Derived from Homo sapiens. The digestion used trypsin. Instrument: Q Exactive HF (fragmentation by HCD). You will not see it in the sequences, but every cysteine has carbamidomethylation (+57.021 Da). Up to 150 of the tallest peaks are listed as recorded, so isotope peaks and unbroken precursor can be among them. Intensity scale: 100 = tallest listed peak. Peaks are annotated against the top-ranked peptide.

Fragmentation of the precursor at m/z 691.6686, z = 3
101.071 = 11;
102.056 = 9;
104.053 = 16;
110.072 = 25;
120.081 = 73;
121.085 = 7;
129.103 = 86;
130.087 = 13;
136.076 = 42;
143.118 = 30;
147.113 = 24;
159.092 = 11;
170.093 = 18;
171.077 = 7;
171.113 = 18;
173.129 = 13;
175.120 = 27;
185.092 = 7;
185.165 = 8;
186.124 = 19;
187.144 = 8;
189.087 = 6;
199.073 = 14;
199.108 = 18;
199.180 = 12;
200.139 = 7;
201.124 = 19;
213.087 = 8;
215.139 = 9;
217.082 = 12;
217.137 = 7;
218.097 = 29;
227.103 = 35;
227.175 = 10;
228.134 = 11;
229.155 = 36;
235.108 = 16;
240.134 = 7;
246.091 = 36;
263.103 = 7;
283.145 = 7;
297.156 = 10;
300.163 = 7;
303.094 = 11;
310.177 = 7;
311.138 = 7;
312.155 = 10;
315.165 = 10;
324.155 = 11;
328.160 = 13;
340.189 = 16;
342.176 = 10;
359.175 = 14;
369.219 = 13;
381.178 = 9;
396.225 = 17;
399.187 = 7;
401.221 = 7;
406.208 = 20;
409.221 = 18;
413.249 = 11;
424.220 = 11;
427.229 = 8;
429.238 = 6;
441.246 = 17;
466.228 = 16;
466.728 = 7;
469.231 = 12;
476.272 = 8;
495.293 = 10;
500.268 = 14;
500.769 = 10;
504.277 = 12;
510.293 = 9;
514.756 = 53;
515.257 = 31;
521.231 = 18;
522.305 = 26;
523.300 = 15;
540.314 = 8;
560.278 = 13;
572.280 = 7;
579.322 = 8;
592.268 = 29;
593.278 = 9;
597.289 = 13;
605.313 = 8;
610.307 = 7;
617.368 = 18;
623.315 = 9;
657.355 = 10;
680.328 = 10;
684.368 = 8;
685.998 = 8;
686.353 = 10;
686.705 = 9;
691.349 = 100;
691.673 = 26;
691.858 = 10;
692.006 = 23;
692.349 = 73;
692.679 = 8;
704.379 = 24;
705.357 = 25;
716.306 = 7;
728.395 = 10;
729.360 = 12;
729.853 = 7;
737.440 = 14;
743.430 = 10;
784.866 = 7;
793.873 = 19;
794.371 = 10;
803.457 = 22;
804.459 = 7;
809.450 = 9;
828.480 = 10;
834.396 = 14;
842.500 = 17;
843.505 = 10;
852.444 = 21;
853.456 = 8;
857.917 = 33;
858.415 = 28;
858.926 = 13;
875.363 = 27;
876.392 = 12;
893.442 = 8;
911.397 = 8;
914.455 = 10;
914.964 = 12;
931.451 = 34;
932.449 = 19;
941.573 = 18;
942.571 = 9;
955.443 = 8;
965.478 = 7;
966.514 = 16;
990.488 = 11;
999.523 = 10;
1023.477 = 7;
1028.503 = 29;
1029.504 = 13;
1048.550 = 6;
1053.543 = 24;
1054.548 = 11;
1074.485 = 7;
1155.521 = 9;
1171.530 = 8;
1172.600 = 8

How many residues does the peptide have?
It has 17 residues.

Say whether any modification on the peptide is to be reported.
No modification to report.

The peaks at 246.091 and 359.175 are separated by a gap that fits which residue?
Between the peaks lies a gap of 113.084, matching leucine or isoleucine (L/I), for which the residue mass is 113.084.

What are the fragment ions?
y1+ +R: 175.120
y3+ +SF: 409.221
y4+ +L: 522.305
y6+ +SK: 737.440
y6++: 369.219
y7+ +D: 852.444
y8+ +F: 999.523
y8++: 500.268
y12++: 729.360
y13++ +E: 793.873
y14++ +K: 857.917
y14+++: 572.280
y15++ +I: 914.455
b2+ +NM: 246.091
b3+ +I: 359.175
b9+: 1074.485
y13-H2O++: 784.866
a2+: 218.097
precursor-NH3+++: 685.998
precursor+++: 691.673
E immonium: 102.056
M immonium: 104.053
F immonium: 120.081
F immonium isotope: 121.085
y8++ isotope: 500.769
precursor+++ isotope: 692.006
y13++ isotope: 794.371
y14++ isotope: 858.415
y15++ isotope: 914.964

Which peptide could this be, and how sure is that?
* NMIKEVDEDFDSKLSFR: 95%
Probable co-eluting peptide: GIPELEQYDPPELADSSGR, charge 3, m/z 691.66; its peaks: b2+ 171.113, y4+ 406.208, b5+ 510.293, y5+ 521.231, y6+ 592.268, y7+ 705.357, y8+ 834.396, y9+ 931.451, y10+ 1028.503